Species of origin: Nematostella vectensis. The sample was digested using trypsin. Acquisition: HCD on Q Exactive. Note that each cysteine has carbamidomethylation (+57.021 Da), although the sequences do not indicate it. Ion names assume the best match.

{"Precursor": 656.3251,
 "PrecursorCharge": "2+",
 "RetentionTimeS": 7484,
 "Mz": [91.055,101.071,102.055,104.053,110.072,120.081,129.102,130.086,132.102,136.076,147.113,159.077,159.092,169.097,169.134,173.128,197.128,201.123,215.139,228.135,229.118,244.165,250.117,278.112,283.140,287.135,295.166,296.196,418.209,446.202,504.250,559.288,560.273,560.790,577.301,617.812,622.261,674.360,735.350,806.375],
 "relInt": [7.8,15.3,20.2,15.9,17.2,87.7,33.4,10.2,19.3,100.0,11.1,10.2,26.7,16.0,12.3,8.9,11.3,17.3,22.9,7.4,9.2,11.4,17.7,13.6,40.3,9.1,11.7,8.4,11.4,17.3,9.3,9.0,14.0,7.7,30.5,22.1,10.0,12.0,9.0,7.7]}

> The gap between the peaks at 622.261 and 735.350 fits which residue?
Here the gap is 113.089, a match for leucine or isoleucine (L/I) with its residue mass of 113.084.

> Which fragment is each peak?
101.071 is imm. Q, 104.053 is imm. M, 120.081 is imm. F, 132.102 is y(1), 136.076 is imm. Y, 159.077 is b(2), 169.097 is int. PA, 250.117 is int. NY-CO, 278.112 is int. NY, 283.140 is int. PAN, 287.135 is b(3), 295.166 is y(2), 446.202 is int. PANY, 560.273 is y(5)-NH3, 577.301 is y(5), 622.261 is b(6), 735.350 is b(7)

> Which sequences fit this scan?
TGQFGMIPANYL
Match probability: 0.99

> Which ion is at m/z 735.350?
At m/z 735.350: b(7), corresponding to the first 7 residues (TGQFGMI), charge 1+.

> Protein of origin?
LIM and SH3 domain protein 2 (lasp2, I2G9D1), residues 229 to 240 (not unique: other genes encoding it, 1).

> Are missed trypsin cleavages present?
Zero.

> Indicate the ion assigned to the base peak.
m/z 136.076 is identified as imm. Y, representing the immonium ion of tyrosine.